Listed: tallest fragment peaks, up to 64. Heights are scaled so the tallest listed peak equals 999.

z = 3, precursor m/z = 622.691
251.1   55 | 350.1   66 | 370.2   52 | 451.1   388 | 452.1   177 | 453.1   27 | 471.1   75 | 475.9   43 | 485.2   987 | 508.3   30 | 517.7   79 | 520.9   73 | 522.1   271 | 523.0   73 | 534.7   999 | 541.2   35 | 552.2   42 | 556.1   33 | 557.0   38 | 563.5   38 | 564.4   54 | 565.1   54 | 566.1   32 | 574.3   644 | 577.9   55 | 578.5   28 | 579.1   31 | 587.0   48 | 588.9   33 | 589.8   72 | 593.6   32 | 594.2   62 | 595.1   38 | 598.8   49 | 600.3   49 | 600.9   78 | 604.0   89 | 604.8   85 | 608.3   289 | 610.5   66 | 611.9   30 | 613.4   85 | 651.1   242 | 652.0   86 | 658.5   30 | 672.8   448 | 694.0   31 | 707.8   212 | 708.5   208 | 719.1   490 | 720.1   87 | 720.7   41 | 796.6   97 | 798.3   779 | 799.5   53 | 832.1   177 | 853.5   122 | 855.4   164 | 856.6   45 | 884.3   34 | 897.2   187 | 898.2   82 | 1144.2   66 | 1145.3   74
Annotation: 451.1 y1+; 522.1 y2+; 651.1 y3+; 798.3 y4+; 897.2 y5+; 517.7 y6++; 574.3 y7++; 604.0 b3+; 719.1 b4+; 832.1 b5+; 485.2 b6++; 534.7 b7++; 608.3 b8++; 672.8 b9++; 708.5 b10++; 523.0 y2+ M+1; 652.0 y3+ M+1; 720.1 b4+ M+1; 898.2 y5+ M+1
Proposed peptide: [+304.2071]-AEVDLHVFEAK[+304.2071]
Reliability: 0.99
PTMs: a TMTpro tag on the N-terminus and a TMTpro tag on K11; Calculated mass: 1865.0544 Da; Intensity explained: 71%; Bond coverage: 8 of 10; Stretches of unproven order: A1-V3

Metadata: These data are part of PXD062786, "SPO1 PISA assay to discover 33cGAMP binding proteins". Sample species: Bacillus phage SPO1. The study asks which proteins in Bacillus phage SPO1-infected cell lysate bind the bacterial immune signal 3′3′-cGAMP, as part of discovering the anti-CBASS protein Acb4. Lysates were incubated with buffer, 3′3′-cGAMP or 3′3′-cGG, heated across a temperature gradient, and the soluble proteins were compared by TMT-multiplexed proteome integral solubility alteration (PISA) proteomics. Sample conditions: material: phage-infected cell lysate; extract: soluble protein after heat treatment (PISA); multiplexed conditions: buffer control, 3′3′-cGAMP 200 µM, 3′3′-cGG 200 µM; heat gradient 48–58 °C. Proteolytic enzyme: trypsin. The peptide ions were fragmented by CID; the mass spectrometer was Orbitrap Eclipse. Expect fragment mass errors of up to 0.5 m/z.